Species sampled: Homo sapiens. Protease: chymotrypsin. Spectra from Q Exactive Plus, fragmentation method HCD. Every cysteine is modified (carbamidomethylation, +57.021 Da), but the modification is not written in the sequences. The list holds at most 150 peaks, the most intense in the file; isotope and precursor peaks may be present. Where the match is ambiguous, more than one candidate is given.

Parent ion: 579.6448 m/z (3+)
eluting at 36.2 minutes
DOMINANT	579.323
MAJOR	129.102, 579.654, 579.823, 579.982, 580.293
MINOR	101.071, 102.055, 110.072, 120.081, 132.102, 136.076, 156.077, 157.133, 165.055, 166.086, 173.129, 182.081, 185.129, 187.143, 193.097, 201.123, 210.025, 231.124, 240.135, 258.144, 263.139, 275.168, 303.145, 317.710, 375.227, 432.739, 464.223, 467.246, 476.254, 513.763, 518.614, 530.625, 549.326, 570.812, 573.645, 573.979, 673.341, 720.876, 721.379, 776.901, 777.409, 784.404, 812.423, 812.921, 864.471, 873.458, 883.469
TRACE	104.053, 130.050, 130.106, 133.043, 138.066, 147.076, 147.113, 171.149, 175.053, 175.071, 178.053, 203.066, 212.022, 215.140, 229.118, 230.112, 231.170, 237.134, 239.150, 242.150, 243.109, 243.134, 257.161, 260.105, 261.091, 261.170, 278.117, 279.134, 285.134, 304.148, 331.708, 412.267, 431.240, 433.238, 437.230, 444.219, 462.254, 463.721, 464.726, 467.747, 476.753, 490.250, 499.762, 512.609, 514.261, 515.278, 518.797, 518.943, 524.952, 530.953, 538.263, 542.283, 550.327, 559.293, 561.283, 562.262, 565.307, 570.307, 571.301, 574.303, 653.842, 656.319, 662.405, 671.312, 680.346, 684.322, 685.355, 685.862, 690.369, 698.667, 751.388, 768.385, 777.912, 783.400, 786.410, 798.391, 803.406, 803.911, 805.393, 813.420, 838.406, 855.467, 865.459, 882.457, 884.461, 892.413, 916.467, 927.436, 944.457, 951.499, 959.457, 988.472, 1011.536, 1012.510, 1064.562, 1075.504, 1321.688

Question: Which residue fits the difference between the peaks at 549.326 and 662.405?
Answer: Measured gap 113.079 versus residue mass 113.084: a match to leucine or isoleucine (L/I).

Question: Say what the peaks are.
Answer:
166.086: y(1) +F
303.145: y(2) +H
431.240: y(3) +K
559.293: y(4) +Q
673.341: y(5) +N
873.458: y(7) +SI
437.230: y(7)++
988.472: y(8) +D
1075.504: y(9) +S
538.263: y(9)++
776.901: y(13)++
812.423: y(14)++ +A
185.129: b(2) +IA
412.267: b(4) +AR
549.326: b(5) +H
275.168: b(5)++
662.405: b(6) +L
331.708: b(6)++
375.227: b(7)++ +S
864.471: b(8) +D
432.739: b(8)++
951.499: b(9) +S
476.254: b(9)++
653.842: b(12)++ +INQ
285.134: y(2)-H2O
656.319: y(5)-NH3
768.385: y(13)-NH3++
803.406: y(14)-H2O++
803.911: y(14)-NH3++
467.246: b(9)-H2O++
777.409: b(14)-H2O++
157.133: a(2)
573.645: precursor-H2O+++
101.071: imm(Q)
110.072: imm(H)
120.081: imm(F)
304.148: y(2) isotope
433.238: b(8)++ isotope
467.747: b(9)-H2O++ isotope
476.753: b(9)++ isotope
550.327: b(5) isotope
573.979: precursor-H2O+++ isotope
777.912: b(14)-H2O++ isotope
812.921: y(14)++ isotope
813.420: y(14)++ 2nd isotope

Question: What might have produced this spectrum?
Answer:
- IAARHLSDSINQKHF (99%)